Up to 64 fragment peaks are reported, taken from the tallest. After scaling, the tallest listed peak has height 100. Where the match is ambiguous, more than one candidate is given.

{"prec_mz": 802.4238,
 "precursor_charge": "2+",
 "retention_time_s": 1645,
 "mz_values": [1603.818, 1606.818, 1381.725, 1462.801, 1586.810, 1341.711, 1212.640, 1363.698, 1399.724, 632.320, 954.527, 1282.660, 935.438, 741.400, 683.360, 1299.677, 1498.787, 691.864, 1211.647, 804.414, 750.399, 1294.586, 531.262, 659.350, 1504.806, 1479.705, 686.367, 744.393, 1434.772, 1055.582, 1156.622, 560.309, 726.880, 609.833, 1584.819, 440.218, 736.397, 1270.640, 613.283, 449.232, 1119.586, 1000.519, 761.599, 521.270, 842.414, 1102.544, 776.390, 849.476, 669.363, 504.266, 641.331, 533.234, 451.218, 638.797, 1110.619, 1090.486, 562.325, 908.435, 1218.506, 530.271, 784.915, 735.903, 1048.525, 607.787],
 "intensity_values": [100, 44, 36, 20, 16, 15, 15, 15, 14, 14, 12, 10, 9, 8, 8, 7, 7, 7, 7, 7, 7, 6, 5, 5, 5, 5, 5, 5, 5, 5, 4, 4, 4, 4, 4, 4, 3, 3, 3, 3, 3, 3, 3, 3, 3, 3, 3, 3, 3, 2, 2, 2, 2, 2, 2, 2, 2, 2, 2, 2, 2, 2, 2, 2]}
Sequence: VYGAGTTPLHLTSTVS
Probability: 99%
Could also be: nothing close
Error: +4.8 ppm
Backbone bonds with an ion: 8 of 15
Precursor neutral mass: 1602.833 Da
Cleavage: one end was not made by the enzyme
Annotated peaks: 531.262 -> b6-H2O | 744.393 -> y7 | 954.527 -> y9 | 1055.582 -> y10 | 1156.622 -> y11 | 1211.647 -> b12 | 1341.711 -> y14 | 1381.725 -> b14-H2O | 1399.724 -> b14 | 1498.787 -> b15

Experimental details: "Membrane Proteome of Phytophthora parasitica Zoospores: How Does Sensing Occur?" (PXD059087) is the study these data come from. Sample origin: Phytophthora nicotianae. Sample details: material: zoospore flagella membrane fraction; time: zoospore stage; medium: V8 liquid medium, then 2% water agar for 7 days, zoospores released in water; extract: membrane-enriched (Mem-PER), SDS-PAGE gel band in-gel tryptic digest. The enzyme used for digestion was trypsin. What were the spectra measured on? timsTOF Pro.